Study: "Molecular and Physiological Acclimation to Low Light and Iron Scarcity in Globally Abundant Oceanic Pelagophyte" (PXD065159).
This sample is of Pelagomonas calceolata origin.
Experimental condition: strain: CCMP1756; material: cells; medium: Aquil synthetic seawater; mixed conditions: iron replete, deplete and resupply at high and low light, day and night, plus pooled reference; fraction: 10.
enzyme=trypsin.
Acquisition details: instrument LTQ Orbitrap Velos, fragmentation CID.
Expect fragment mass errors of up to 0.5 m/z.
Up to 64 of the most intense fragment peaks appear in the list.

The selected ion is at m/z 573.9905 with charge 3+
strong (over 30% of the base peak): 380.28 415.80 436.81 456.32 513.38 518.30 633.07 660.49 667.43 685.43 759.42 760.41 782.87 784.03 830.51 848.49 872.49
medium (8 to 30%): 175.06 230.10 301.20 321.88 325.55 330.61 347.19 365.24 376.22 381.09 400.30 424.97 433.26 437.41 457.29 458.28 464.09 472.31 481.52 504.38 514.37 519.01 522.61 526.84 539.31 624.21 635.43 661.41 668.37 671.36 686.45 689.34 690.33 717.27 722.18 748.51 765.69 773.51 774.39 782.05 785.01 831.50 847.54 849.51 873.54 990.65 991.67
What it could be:
1) [+229.1629]-TNSQVLYQTPAIR, 99%
Modifications: a TMT 6/10/11-plex tag on the N-terminus; Monoisotopic mass: 1718.9518 Da; Intensity explained: 50%; Cleavages seen: 6 of 12; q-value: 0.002; From protein: Uncharacterized protein (PECAL_1P27560, A0A8J2SCX6); Position in protein: 474-486; Organism: Pelagomonas calceolata; Observed mass: 1718.950 Da; Order not shown by the fragments: T1-Q4, Q8-T9, P10-I12
Identified fragments: 175.06 y1; 424.97 y7²⁺; 436.81 b6²⁺; 456.32 y4; 457.29 y4 M+1; 481.52 y8²⁺; 504.38 a3; 518.30 b7²⁺; 539.31 y5-H2O; 633.07 b9²⁺; 660.49 b4; 661.41 b4 M+1; 685.43 y6; 686.45 y6 M+1; 759.42 b5; 760.41 b5 M+1; 773.51 b12²⁺; 848.49 y7; 849.51 y7 M+1; 872.49 b6; 873.54 b6 M+1